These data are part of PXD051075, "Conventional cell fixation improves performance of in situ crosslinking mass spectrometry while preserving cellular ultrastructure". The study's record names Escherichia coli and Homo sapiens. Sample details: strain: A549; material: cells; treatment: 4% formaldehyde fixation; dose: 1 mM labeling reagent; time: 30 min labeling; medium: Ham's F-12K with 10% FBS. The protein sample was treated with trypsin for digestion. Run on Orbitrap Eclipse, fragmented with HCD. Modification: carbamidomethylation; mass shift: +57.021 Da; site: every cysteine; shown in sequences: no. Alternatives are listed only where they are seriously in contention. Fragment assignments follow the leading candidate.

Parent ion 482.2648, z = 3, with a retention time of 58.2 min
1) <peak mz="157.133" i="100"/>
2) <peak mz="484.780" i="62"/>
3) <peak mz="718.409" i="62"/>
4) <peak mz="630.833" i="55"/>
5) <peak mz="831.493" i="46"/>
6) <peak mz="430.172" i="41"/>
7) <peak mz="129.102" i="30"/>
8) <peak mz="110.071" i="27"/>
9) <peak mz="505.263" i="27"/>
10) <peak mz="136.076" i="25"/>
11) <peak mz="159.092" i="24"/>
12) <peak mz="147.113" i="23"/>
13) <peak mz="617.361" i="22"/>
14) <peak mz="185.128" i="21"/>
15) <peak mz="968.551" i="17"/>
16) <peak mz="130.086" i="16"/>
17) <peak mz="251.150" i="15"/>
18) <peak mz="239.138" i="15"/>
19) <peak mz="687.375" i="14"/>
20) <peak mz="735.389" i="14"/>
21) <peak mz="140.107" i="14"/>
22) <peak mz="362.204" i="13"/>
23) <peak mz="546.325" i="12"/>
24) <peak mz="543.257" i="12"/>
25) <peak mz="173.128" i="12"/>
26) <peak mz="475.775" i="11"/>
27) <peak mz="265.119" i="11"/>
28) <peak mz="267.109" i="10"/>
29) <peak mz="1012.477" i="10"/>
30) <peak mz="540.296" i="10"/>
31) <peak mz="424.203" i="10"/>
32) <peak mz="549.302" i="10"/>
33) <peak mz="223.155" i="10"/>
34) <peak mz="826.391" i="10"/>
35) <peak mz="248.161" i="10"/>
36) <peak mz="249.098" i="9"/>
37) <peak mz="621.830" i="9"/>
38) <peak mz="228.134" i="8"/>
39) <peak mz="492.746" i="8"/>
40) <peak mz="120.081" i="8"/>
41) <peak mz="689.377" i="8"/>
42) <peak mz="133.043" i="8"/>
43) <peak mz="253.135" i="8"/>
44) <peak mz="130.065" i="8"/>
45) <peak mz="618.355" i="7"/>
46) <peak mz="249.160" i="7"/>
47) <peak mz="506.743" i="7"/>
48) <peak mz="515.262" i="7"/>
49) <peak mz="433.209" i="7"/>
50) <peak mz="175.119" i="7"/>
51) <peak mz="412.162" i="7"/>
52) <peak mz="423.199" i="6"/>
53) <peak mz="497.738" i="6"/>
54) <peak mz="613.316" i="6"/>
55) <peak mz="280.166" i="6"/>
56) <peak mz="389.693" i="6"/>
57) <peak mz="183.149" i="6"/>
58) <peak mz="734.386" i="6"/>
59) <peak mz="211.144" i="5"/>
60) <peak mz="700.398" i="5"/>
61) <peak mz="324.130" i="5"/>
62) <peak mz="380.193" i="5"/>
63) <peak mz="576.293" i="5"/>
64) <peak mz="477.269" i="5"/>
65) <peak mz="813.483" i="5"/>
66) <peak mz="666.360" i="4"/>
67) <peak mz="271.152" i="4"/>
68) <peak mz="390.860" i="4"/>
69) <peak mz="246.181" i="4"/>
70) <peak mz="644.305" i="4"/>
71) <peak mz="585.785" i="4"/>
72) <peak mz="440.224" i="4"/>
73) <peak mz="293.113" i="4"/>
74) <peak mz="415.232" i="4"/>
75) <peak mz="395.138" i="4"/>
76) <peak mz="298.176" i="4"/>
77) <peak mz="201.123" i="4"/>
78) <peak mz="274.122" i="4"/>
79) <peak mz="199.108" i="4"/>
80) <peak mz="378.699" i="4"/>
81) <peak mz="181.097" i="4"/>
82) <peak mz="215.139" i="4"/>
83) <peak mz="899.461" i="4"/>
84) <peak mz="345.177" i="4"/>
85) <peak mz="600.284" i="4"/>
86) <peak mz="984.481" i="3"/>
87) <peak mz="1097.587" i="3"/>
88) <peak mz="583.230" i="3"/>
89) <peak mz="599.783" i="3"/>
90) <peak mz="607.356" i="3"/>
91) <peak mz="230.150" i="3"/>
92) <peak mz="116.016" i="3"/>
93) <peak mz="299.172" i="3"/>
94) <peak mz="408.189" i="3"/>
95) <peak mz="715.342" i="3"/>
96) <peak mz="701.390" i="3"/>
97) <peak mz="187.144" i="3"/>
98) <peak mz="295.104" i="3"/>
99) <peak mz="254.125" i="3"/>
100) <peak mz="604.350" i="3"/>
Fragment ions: y1 at 147.113, y2 at 248.161, y3 at 362.204, y4 at 546.325, y5 at 617.361, y6 at 718.409, y7 at 831.493, y8 at 968.551, y8^2 at 484.780, y9 at 1097.587, y9^2 at 549.302, y10^2 at 630.833, y11^2 at 687.375, b2 at 185.128, b8 at 899.461, y1-H2O at 129.102, y1-NH3 at 130.086, y2-H2O at 230.150, y3-NH3 at 345.177, y6-H2O at 700.398, y6-NH3 at 701.390, y7-H2O at 813.483, y8-H2O^2 at 475.775, y9-H2O^2 at 540.296, y10-H2O^2 at 621.830, a2 at 157.133, int(LT-CO) at 187.144, int(LT) at 215.139, int(HL-CO) at 223.155, int(EH-H2O) at 249.098, int(HL) at 251.150, int(YE-CO) at 265.119, int(EH) at 267.109, int(YE) at 293.113, int(K(prop)N) at 299.172, int(EHL) at 380.193, int(YEH-H2O) at 412.162, int(YEH) at 430.172, int(LYEH) at 543.257, immonium H at 110.071, immonium Y at 136.076
Candidate peptides:
* ALYEHLTAK(prop)NTK 90%
Mods: propionylation on K9 | Explained intensity: 66% | Cleavages seen: 11 of 11 | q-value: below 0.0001 | Taxon: Homo sapiens | Precursor neutral mass: 1443.773 Da | Stretches of unproven order: none